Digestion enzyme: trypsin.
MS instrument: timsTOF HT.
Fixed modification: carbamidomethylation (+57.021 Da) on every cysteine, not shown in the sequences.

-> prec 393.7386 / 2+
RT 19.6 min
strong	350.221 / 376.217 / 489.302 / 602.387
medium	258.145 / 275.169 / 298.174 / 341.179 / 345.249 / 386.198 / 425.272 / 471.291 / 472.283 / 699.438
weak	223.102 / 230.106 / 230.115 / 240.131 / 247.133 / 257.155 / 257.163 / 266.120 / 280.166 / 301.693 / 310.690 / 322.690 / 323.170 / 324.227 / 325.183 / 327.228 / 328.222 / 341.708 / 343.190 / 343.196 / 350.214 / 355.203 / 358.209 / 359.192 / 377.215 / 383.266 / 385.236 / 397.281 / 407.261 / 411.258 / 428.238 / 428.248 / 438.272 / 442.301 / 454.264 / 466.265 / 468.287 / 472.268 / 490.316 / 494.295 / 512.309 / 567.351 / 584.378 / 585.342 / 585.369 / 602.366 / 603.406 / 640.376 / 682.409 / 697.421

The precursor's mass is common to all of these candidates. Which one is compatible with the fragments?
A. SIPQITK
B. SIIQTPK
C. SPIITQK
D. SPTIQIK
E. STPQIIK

C fits best. Counting the matched b and y ions gives 5 for A, 3 for B, 11 for C, 5 for D and 3 for E.

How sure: 0.99
Peak identities: [(258.15, "y2-17"), (275.17, "y2"), (280.17, "b3-18"), (298.17, "b3"), (301.69, "y5(2+)"), (324.23, "int PII"), (325.18, "int ITQ-18"), (328.22, "int IIT"), (341.71, "y6-17(2+)"), (343.20, "int ITQ"), (350.22, "y6(2+)"), (358.21, "y3-18"), (359.19, "y3-17"), (376.22, "y3"), (383.27, "a4"), (411.26, "b4"), (425.27, "int PIIT"), (471.29, "y4-18"), (472.28, "y4-17"), (489.30, "y4"), (494.30, "b5-18"), (512.31, "b5"), (584.38, "y5-18"), (585.37, "y5-17"), (602.39, "y5"), (640.38, "b6"), (682.41, "y6-17"), (699.44, "y6")]